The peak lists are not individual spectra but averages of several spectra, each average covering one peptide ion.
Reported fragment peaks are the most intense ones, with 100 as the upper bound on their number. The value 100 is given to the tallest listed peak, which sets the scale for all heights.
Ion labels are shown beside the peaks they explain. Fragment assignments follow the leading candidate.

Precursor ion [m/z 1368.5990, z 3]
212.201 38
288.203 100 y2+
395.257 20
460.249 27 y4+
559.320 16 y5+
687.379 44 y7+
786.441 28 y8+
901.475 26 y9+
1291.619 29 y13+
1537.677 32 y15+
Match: EQC(cam)DGSVGFGGSPDELGETTLDAMIMDGTTMDVGAVGDLR
Assignment confidence: 0.60

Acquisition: Source organism: Homo sapiens. Fragmented using HCD.